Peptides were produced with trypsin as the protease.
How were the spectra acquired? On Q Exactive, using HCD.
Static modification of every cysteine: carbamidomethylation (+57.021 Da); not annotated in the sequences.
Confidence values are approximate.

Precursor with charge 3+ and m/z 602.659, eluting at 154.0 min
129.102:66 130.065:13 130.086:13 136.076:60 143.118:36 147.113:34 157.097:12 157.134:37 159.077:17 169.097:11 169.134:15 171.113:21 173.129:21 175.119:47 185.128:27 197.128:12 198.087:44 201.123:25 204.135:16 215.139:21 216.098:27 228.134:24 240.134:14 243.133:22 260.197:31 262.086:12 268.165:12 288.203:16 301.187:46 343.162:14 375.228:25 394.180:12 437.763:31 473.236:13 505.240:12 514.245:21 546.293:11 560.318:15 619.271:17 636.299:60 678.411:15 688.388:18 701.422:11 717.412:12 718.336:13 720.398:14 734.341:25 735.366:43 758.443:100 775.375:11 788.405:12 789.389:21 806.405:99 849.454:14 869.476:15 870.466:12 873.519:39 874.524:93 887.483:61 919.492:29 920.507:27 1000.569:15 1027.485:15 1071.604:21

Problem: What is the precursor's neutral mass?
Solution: The value is 1804.955 Da, the product of (m/z − 1.00728) and 3.

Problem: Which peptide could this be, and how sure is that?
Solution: KTENYVALEGVNLDIK
Confidence: almost certain

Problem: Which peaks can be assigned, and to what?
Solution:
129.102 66 y1-H2O
130.065 13 unassigned
130.086 13 y1-NH3
136.076 60 Y immonium
143.118 36 VA-CO internal
147.113 34 y1
157.097 12 GV internal
157.134 37 AL-CO internal
159.077 17 unassigned
169.097 11 unassigned
169.134 15 unassigned
171.113 21 VA internal
173.129 21 unassigned
175.119 47 unassigned
185.128 27 AL internal
197.128 12 unassigned
198.087 44 unassigned
201.123 25 unassigned
204.135 16 unassigned
215.139 21 LE-CO internal
216.098 27 unassigned
228.134 24 NL internal
240.134 14 unassigned
243.133 22 LE internal
260.197 31 y2
262.086 12 unassigned
268.165 12 unassigned
288.203 16 unassigned
301.187 46 unassigned
343.162 14 NLD internal
375.228 25 y3
394.180 12 unassigned
437.763 31 unassigned
473.236 13 b4
505.240 12 unassigned
514.245 21 unassigned
546.293 11 unassigned
560.318 15 unassigned
619.271 17 b5-NH3
636.299 60 b5
678.411 15 unassigned
688.388 18 unassigned
701.422 11 y6
717.412 12 unassigned
718.336 13 b6-NH3
720.398 14 unassigned
734.341 25 unassigned
735.366 43 b6
758.443 100 y7
775.375 11 unassigned
788.405 12 unassigned
789.389 21 unassigned
806.405 99 b7
849.454 14 unassigned
869.476 15 y8-H2O
870.466 12 unassigned
873.519 39 unassigned
874.524 93 unassigned
887.483 61 y8
919.492 29 b8
920.507 27 unassigned
1000.569 15 y9
1027.485 15 unassigned
1071.604 21 y10

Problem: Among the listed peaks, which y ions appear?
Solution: y1, y2, y3, y6, y7, y8, y9 and y10.

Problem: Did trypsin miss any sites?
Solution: missed=1; after K1.